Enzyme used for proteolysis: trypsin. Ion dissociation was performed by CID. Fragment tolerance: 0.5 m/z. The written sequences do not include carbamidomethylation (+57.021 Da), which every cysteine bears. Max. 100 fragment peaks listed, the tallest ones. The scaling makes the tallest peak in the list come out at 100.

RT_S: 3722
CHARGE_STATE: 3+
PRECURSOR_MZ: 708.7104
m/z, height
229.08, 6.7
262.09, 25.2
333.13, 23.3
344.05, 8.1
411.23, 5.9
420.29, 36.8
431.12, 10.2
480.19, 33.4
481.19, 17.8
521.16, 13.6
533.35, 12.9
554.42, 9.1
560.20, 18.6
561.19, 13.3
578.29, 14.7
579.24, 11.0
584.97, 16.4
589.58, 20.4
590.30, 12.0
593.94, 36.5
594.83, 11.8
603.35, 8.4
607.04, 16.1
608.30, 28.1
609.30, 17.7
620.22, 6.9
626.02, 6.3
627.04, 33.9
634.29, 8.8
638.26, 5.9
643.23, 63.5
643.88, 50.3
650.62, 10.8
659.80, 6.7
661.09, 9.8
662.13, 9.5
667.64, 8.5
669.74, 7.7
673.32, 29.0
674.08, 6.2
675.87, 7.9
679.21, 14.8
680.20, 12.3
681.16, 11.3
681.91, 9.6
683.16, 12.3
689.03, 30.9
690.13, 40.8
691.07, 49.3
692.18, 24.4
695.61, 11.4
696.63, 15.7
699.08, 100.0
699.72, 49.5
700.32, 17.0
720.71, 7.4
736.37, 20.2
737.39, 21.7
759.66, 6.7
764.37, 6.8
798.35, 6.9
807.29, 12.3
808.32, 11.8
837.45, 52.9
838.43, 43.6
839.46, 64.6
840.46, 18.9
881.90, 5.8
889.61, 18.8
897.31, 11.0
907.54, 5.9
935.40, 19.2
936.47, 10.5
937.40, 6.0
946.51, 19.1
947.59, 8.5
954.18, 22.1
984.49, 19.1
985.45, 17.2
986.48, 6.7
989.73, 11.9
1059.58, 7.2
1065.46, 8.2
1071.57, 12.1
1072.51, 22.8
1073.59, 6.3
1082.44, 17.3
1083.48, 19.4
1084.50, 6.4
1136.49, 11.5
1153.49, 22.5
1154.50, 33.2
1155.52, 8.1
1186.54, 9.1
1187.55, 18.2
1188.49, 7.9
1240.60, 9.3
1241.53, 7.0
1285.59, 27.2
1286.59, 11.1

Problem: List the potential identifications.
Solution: SSVRPALQPEIDLEELEAK (high, 99%)

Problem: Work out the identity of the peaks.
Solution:
y8 946.51
y9 1059.58
y11 1285.59
y11++ 643.23
y13++ 764.37
b8 839.46
b8++ 420.29
b10 1065.46
b10++ 533.35
b11++ 590.30
b16++ 889.61
b17++ 954.18
b18++ 989.73
b12-H2O++ 638.26
b8 iso1 840.46
y8 iso1 947.59
y11 iso1 1286.59